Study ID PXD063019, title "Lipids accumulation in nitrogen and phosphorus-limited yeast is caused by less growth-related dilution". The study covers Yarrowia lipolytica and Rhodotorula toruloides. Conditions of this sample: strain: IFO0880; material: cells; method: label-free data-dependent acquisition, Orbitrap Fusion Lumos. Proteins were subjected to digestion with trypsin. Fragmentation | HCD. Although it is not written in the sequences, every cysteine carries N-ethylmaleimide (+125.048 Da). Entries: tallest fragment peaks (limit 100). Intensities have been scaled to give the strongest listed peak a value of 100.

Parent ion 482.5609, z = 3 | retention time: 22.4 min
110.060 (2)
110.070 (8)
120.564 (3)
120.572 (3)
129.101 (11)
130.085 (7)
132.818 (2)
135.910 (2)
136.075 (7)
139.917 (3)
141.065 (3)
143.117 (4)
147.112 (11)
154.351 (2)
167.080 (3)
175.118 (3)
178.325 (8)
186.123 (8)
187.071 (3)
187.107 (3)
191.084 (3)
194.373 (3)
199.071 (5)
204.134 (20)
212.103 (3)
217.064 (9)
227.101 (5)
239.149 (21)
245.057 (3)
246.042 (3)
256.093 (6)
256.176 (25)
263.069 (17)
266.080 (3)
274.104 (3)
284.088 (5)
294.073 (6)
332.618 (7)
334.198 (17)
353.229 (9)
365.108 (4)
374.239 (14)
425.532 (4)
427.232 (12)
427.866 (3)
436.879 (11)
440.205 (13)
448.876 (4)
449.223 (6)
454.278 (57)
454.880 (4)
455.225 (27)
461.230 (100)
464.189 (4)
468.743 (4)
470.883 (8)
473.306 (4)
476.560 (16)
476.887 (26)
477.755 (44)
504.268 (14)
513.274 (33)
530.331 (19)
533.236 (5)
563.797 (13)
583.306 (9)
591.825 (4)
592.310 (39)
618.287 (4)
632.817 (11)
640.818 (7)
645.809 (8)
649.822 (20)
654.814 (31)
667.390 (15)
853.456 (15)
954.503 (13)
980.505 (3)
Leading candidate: M[Oxidation]DGTATGEHGVGIGK
Confidence in the match: 99%
Not ruled out: -
PTMs: oxidation on M1 | Elemental formula: C58H96N18O23S | Precursor mass error: -0.5 ppm | Explained intensity: 60% | Measured neutral mass: 1444.661 Da | Residues the ladder does not order: G7-E8, G12-I13
Fragment assignments:
110.070: Imm-H
129.101: y1-H2O
130.085: y1-NH3
147.112: y1
186.123: y2-H2O
187.071: int(GE)
187.107: y2-NH3
199.071: b2-CH4SO
204.134: y2
245.057: b2-H2O
256.093: b3-CH4SO
263.069: b2
274.104: int(DGT)
334.198: y7(2+)
374.239: y4
427.232: y9(2+)
461.230: parent-CH4SO(3+)
473.306: y5
476.560: parent-H2O(3+)
476.887: parent-NH3(3+)
477.755: y10(2+)
504.268: y11-H2O(2+)
513.274: y11(2+)
530.331: y6
563.797: y12(2+)
583.306: y13-H2O(2+)
592.310: y13(2+)
640.818: y14-H2O(2+)
649.822: y14(2+)
667.390: y7
853.456: y9
954.503: y10